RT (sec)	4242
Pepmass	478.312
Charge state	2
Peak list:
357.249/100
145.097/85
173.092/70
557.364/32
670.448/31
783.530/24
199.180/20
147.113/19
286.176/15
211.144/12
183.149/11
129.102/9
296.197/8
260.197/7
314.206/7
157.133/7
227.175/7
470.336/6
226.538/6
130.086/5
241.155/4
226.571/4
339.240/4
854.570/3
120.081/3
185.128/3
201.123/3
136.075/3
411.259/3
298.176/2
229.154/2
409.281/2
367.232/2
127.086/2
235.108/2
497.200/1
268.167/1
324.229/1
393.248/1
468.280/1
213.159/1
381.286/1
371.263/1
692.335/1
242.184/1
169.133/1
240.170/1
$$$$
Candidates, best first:
#1 TALISIPLK	0.99
Modifications: none
Formula: C45H82N10O12
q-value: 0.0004
Protein: Peptidase family protein (Ferpe_1345, H9UD29)
Organism: Fervidobacterium pennivorans
Neutral mass: 954.609 Da
Order taken from the database: none
Assignments: y(1) at 147.11 | y(2) at 260.20 | y(3) at 357.25 | y(4) at 470.34 | y(5) at 557.36 | y(6) at 670.45 | y(7) at 783.53 | y(8) at 854.57 | b(2) at 173.09 | b(3) at 286.18 | y(1)-18 at 129.10 | y(1)-17 at 130.09 | y(2)-18 at 242.18 | y(3)-18 at 339.24 | b(3)-18 at 268.17 | b(5)-18 at 468.28 | a(2) at 145.10 | int AL-28 at 157.13 | int IP-28 at 183.15 | int AL at 185.13 | int LI-28 at 199.18 | int IS at 201.12 | int IP at 211.14 | int LI at 227.18 | int LIS-18 at 296.20 | int SIP at 298.18 | int LIS at 314.21 | int IPL at 324.23 | int ISIP at 411.26

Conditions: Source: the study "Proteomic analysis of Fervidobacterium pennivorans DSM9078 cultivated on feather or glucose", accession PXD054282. Organism(s): Fervidobacterium pennivorans DSM 9078. Recorded for this sample: strain: DSM 9078; genome: CP003260. Protein digestion was performed with trypsin. The data come from Orbitrap Exploris 480.